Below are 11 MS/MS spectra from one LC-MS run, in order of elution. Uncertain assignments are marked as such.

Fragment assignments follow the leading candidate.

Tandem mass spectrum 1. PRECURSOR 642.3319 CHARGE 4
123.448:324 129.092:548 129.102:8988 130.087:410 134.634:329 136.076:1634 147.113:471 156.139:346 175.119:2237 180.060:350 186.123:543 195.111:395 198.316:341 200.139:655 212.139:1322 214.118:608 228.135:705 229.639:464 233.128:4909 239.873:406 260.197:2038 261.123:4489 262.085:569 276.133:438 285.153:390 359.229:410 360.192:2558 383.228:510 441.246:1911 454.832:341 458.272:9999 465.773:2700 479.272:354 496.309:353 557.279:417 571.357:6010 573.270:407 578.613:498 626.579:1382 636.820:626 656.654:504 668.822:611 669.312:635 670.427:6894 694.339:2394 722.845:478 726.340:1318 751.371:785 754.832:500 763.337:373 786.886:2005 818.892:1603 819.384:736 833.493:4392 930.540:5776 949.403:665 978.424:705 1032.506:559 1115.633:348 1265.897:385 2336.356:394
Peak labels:
136.08,imm Y
175.12,y1
186.12,GK internal
200.14,NL-28 internal
212.14,b2-64
214.12,GVG internal
228.14,NL internal
229.64,y4^2
233.13,PY-28 internal
261.12,PY internal
262.09,M[Oxidation]N internal
285.15,NLG internal
360.19,PYV internal
441.25,y4-17
458.27,y4
465.77,y8^2
571.36,y5
578.61,b16^3
668.82,b12^2
670.43,y6
726.34,b13^2
818.89,b15^2
833.49,y7
930.54,y8
Interpretation: KM[Oxidation]NLGVGAYRDDN[Deamidated]GKPYVLPSVR (prob. 60%); or KM[Oxidation]N[Deamidated]LGVGAYRDDNGKPYVLPSVR (prob. 25%)
Positional isomers that this scan does not fully resolve.
Neutral mass: 2565.298 Da

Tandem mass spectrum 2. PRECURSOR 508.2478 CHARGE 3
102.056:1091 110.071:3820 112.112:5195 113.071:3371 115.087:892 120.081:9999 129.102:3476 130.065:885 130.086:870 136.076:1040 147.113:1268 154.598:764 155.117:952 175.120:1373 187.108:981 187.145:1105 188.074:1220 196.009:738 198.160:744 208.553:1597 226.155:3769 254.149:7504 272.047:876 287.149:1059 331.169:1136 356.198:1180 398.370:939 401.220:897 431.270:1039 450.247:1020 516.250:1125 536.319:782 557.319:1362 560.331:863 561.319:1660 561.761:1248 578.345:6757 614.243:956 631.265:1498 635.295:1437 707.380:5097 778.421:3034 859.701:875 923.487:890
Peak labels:
102.06,imm E
112.11,a1
120.08,imm F
129.10,y1-18
130.09,y1-17
147.11,y1
226.16,a2
254.15,b2
401.22,b3
431.27,y3
516.25,b4
560.33,y4-18
561.32,y4-17
561.76,y9^2
578.35,y4
614.24,b5-17
631.27,b5
635.30,y10^2
707.38,y5
778.42,y6
Interpretation: [Delta:H(2)C(2)]-INFDDNAEFRQK (prob. 90%)
Modifications: an acetaldehyde adduct on the N-terminus
Precursor error: +0.2 ppm
Share of listed intensity explained: 67%
Neutral mass: 1521.722 Da

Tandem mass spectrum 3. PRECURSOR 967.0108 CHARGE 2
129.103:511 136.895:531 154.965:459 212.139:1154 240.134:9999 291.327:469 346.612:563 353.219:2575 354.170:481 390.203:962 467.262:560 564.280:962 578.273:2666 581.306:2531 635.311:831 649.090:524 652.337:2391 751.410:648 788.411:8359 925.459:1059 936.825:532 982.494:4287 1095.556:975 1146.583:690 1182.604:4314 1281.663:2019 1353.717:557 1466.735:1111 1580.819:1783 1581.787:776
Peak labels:
212.14,a2
240.13,b2
353.22,b3
390.20,y4
467.26,b4
564.28,b6-17
578.27,y6
581.31,b6
635.31,b7-17
652.34,b7
751.41,b8
788.41,y8
925.46,y9
982.49,y10
1095.56,y11
1182.60,y12
1281.66,y13
1466.74,y16
1580.82,y17
Interpretation: [Delta:H(2)C(2)]-VNINGGAVSLGHPIGMSGAR (prob. 85%)
Modifications: an acetaldehyde adduct on the N-terminus
Precursor error: +3.7 ppm
Share of listed intensity explained: 89%
Neutral mass: 1932.007 Da

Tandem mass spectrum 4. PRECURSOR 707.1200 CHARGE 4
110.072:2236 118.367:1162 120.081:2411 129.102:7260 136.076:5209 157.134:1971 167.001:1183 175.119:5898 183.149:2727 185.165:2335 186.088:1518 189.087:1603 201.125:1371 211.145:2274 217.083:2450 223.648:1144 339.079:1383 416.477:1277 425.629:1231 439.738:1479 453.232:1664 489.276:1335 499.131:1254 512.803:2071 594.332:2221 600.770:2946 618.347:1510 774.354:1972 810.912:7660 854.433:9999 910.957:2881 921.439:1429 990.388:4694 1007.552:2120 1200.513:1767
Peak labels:
110.07,imm H
120.08,imm F
136.08,imm Y
175.12,y1
183.15,LP-28 internal
189.09,a2
201.13,LS internal
211.15,LP internal
217.08,b2
453.23,b7^2
512.80,y9^2
594.33,y10^2
774.35,b6-18
810.91,y15^2
854.43,y16^2
910.96,y17^2
1007.55,y9-17
Interpretation: SEFYKHIVLSGGSTMYPGLPSRLER as its M+1 isotope (prob. 90%)
Modifications: none
Share of listed intensity explained: 61%
Neutral mass: 2824.451 Da (M+1 peak)

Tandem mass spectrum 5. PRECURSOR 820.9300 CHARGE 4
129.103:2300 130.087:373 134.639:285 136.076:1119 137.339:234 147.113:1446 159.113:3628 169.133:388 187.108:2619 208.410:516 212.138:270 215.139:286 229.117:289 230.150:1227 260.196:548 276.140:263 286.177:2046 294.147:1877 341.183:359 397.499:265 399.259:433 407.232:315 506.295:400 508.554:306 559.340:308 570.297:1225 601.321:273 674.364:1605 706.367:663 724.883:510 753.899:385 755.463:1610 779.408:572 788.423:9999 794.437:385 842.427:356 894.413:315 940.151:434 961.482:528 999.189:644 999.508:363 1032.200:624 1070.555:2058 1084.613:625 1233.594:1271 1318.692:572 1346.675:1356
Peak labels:
129.10,y1-18
130.09,y1-17
136.08,imm Y
147.11,y1
159.11,a2
187.11,b2
260.20,y2
286.18,b3
341.18,PDK internal
399.26,b4
559.34,y5
755.46,y7
794.44,y14^2
842.43,b23^3
1084.61,y10
Interpretation: SVVLM[Oxidation]SHLGRPDGVPMPDKYSLEPVAVELK as its M+1 isotope (prob. 25%); or SVVLMSHLGR[Deamidated]PDGVPM[Oxidation]PDKYSLEPVAVELK (prob. 10%)
Neutral mass: 3279.691 Da (M+1 peak)

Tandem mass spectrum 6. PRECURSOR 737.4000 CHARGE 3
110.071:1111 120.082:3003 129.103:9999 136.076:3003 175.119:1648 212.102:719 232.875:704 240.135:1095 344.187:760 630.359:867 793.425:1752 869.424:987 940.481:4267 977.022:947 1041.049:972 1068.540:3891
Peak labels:
120.08,imm F
136.08,imm Y
175.12,y1
240.14,b2-18
630.36,y5
793.43,y6
940.48,y7
1041.05,y17^2
1068.54,y8
Interpretation: KEELTLEGIKQFYINVER as its M+1 isotope (prob. 90%)
Modifications: none
Share of listed intensity explained: 57%
Neutral mass: 2209.178 Da (M+1 peak)

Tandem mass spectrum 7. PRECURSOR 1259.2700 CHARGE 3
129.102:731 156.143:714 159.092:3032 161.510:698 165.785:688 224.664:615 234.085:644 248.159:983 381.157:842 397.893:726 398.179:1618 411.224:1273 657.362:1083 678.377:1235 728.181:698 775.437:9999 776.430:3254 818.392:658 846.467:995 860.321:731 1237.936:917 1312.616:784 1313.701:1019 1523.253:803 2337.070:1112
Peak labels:
129.10,y1-18
159.09,imm W
248.16,y2
381.16,b3-17
398.18,b3
411.22,y3
657.36,y12^2
678.38,y6
775.44,y7
846.47,y8
860.32,b7
1313.70,y12
Interpretation: NPWSMDENLM[Oxidation]HISYEAGILENPKNQAPPGLYTK as its M+2 isotope (prob. 40%); or NPWSMDENLM[Oxidation]HISYEAGILEN[Deamidated]PKNQAPPGLYTK as its M+1 isotope (prob. 30%); or NPWSMDEN[Deamidated]LM[Oxidation]HISYEAGILENPKNQAPPGLYTK as its M+1 isotope (prob. 10%); or NPWSM[Oxidation]DENLMHISYEAGILENPKNQAPPGLYTK as its M+2 isotope (prob. 5%)
Neutral mass: 3774.788 Da (M+2 peak)

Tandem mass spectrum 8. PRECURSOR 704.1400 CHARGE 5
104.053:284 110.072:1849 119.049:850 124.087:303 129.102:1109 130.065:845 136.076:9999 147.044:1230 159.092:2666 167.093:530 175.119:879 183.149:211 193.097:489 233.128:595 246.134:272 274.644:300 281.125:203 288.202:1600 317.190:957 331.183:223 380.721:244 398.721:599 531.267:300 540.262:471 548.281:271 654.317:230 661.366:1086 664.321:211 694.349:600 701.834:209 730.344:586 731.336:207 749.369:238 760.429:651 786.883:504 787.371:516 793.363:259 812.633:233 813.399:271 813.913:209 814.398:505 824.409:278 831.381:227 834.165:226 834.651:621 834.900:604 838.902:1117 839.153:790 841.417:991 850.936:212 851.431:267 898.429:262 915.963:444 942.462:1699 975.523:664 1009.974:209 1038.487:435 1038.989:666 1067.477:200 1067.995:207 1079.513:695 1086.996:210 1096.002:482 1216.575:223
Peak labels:
104.05,imm M
110.07,imm H
136.08,imm Y
159.09,imm W
175.12,y1
233.13,a2
288.20,y2
540.26,y8^2
654.32,y14^3
694.35,y5
730.34,y10^2
786.88,y11^2
841.42,y6
850.94,y12^2
851.43,y12^2 iso1
942.46,y7
1038.49,y15^2
1038.99,y15^2 iso1
1079.51,y8
1087.00,y16-18^2
1096.00,y16^2
Interpretation: YPIEHGIVTNW[Oxidation]DDMEKIWH[Carbamidomethyl]HTFYNELR (prob. 35%)
Neutral mass: 3515.664 Da

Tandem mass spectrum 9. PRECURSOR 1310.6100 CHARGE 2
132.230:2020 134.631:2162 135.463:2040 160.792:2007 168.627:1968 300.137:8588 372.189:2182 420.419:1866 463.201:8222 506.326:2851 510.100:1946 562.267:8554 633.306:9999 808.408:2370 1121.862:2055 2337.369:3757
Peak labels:
300.14,b2
463.20,b3
562.27,b4
633.31,b5
808.41,y8
Interpretation: [Delta:H(2)C(2)]-LC[Carbamidomethyl]YVALDFEQEM[Oxidation]ATVASSSSLEK (prob. 40%)
Neutral mass: 2619.205 Da

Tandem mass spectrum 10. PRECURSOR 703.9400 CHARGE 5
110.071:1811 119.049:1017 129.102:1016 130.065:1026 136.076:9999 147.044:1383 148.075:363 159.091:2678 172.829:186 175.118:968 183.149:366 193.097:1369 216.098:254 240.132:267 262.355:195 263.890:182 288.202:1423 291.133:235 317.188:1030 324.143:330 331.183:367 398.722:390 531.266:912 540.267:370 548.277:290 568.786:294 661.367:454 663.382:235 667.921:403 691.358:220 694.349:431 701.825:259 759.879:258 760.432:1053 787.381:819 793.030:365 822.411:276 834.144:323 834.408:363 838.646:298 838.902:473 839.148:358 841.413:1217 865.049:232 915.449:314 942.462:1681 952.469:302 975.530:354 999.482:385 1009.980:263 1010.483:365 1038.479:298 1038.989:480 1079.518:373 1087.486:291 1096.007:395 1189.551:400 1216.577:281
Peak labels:
110.07,imm H
136.08,imm Y
159.09,imm W
175.12,y1
216.10,TN internal
288.20,y2
324.14,WH internal
531.27,y8-18^2
540.27,y8^2
694.35,y5
701.83,y10^2
822.41,y12^2
834.41,b7-18
841.41,y6
942.46,y7
1079.52,y8
1216.58,y9
Interpretation: [Acetyl]-YPIEHGIITNWDDM[Oxidation]EKIWHHTFYNELR (prob. 40%)
Neutral mass: 3514.664 Da

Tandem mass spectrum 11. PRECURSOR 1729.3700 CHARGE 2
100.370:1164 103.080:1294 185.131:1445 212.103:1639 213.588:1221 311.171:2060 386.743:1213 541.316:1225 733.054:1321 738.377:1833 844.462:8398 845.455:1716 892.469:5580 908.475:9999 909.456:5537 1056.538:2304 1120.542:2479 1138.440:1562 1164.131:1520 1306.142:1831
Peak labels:
185.13,b2
311.17,PNV internal
738.38,b7
844.46,y8-64
908.48,y8
1120.54,y10
Interpretation: ALQDPNVAAFMVEPIQGEAGVVVPDPGYLM[Oxidation]GVR as its M+2 isotope (prob. 50%)
Neutral mass: 3456.725 Da (M+2 peak)

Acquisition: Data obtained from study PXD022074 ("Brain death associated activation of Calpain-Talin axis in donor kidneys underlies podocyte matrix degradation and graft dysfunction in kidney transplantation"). This sample is of Homo sapiens origin. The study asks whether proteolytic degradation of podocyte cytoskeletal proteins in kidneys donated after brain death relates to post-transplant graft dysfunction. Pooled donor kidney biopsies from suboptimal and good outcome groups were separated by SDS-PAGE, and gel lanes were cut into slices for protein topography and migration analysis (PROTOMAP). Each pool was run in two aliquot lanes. Sample conditions: run type: fraction series; material: kidney cortex biopsy, pooled; fraction: gel slice 15. The digest was prepared with trypsin. Run on Q Exactive HF.